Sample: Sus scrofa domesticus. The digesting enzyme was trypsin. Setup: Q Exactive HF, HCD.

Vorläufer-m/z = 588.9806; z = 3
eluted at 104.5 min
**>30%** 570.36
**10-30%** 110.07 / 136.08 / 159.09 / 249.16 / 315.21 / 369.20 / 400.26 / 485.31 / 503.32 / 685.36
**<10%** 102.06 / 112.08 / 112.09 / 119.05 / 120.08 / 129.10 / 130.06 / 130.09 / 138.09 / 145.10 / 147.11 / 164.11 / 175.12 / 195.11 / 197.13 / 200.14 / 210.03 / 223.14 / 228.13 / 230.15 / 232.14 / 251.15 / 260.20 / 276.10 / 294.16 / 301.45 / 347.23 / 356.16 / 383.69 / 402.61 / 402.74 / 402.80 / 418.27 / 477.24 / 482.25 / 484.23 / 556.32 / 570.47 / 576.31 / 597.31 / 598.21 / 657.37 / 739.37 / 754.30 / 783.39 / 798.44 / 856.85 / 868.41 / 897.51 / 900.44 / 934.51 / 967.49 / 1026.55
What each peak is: y1 +R at 175.12, y4 +STN at 477.24, y5 +V at 576.31, y6 +Y at 739.37, y7 +E at 868.41, y8 +V at 967.49, b5 at 556.32, b6 +E at 685.36, b7 +L at 798.44, b8 +V at 897.51, b9 +E at 1026.55, a6 at 657.37, E immonium at 102.06, R-NH3 immonium at 112.09, Y immonium at 136.08
Assignment: RATLNELVEYVSTNR
P(correct): 99%
Other candidates: none
Theoretical neutral mass: 1763.9166 Da
Mass error: +1.9 ppm
Bonds covered: 8 of 14
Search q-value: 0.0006
Measured neutral mass: 1763.920 Da
Order taken from the database: R1-N5, S12-N14